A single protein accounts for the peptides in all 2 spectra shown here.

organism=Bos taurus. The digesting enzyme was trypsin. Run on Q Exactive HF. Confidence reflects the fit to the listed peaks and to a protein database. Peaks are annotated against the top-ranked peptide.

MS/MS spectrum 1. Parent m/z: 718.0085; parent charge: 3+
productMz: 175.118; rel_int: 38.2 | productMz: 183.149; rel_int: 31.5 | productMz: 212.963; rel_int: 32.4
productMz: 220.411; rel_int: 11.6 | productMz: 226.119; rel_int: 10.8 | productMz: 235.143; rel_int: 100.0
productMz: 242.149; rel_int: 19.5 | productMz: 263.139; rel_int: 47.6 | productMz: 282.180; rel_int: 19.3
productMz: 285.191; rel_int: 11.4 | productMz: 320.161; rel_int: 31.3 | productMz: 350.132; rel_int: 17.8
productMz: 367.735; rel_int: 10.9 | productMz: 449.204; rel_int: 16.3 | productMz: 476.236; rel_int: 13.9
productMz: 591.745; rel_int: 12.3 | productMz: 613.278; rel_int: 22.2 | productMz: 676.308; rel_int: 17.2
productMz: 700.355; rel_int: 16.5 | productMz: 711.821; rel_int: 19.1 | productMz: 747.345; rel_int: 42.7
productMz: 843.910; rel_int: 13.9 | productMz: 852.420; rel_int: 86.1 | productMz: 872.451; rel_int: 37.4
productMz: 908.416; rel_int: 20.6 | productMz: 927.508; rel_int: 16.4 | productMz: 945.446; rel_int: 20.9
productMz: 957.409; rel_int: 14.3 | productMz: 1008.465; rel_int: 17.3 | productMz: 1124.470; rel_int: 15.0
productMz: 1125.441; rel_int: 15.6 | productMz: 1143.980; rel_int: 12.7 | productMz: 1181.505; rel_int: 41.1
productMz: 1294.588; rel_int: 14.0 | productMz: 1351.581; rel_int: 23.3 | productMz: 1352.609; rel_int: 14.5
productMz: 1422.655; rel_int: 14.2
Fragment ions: 175.118 [y1], 613.278 [y4], 908.416 [y7], 1124.470 [y9], 1181.505 [y10], 1294.588 [y11], 676.308 [y12++], 1422.655 [y13], 711.821 [y13++], 747.345 [y14++], 852.420 [y16++], 945.446 [y18++], 263.139 [b2], 320.161 [b3], 449.204 [b4], 843.910 [y16-NH3++], 235.143 [a2], 242.149 [int. AGL], 282.180 [int. PIA], 350.132 [int. YGE]
Suggested sequence: VYGEPIAAGLGTDGTHHWDR [very strong]

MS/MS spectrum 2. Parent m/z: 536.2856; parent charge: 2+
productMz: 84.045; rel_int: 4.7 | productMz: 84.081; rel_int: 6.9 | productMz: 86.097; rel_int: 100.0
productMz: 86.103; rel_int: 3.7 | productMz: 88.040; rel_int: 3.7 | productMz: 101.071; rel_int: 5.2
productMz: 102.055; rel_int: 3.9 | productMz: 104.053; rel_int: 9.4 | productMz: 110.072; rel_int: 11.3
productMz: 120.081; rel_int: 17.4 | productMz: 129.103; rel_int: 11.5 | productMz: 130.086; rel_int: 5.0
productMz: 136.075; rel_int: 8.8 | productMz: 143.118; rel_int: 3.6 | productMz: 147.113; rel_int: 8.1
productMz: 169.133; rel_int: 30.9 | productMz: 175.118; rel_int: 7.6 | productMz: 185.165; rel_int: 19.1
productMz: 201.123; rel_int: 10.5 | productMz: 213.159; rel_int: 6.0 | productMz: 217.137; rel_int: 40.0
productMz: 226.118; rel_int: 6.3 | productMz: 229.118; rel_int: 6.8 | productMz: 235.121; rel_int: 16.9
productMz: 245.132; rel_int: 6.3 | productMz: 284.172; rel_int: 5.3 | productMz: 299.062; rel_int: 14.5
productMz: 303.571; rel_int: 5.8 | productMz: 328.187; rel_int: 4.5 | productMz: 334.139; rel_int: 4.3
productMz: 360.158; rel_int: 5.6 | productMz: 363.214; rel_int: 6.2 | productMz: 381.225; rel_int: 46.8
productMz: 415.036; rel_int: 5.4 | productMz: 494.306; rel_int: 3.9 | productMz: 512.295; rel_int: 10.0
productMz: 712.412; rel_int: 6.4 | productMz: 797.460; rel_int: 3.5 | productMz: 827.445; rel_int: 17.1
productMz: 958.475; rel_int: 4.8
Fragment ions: 147.113 [y1], 284.172 [y2], 381.225 [y3], 494.306 [y4], 712.412 [y6], 827.445 [y7], 958.475 [y8], 245.132 [b2], 360.158 [b3], 129.103 [y1-H2O], 130.086 [y1-NH3], 363.214 [y3-H2O], 217.137 [a2], 235.121 [int. PH], 334.139 [int. DFA], 84.081 [imm. K-NH3], 86.097 [imm. L/I], 88.040 [imm. D], 104.053 [imm. M], 110.072 [imm. H], 120.081 [imm. F]
Suggested sequence: IMDFAIPHK [very strong]

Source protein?
Dihydropyrimidinase (DPYS, E1BFN6).

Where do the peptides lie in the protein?
IMDFAIPHK (135-143), VYGEPIAAGLGTDGTHHWDR (305-324).

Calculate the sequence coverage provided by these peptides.
The covered part amounts to 29 of 553 residues (5%).